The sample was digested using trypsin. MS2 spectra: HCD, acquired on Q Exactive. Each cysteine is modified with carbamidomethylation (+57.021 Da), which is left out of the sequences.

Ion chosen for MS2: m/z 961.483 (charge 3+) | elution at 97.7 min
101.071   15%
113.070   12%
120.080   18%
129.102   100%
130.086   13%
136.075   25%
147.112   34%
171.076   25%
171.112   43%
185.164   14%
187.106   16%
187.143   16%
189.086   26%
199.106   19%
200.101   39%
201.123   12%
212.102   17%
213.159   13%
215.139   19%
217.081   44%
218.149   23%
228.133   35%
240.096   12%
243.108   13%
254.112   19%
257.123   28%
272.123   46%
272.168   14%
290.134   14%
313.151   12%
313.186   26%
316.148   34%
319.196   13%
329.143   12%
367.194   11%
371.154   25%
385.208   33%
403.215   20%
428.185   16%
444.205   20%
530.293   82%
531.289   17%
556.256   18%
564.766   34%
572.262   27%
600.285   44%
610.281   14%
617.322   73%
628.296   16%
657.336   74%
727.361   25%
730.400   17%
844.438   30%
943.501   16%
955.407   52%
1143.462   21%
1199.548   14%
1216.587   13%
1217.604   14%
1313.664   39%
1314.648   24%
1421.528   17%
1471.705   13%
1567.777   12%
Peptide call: TDVQQSLNNQAVIGTPTGDVNLSPNTAK
Confidence: fairly confident, 90%
Elemental formula: C120H200N36O46 | Calculated monoisotopic mass: 2881.4417 Da
Matched peaks: 129.10 y1-H2O; 530.29 y5; 657.34 y13^2; 617.32 y6; 272.12 int GDV; 217.08 b2; 1313.66 y13; 316.15 b3; 147.11 y1; 844.44 y8; 572.26 b5; 189.09 a2; 371.15 int PTGD; 727.36 y15-H2O^2; 218.15 y2; 444.21 b4; 730.40 y7; 428.19 int NNQA; 101.07 imm. Q; 1199.55 b11; 319.20 y3; 130.09 y1-NH3; 329.14 int DVN; 313.15 int PNT; 1567.78 y16-NH3; 201.12 y2-NH3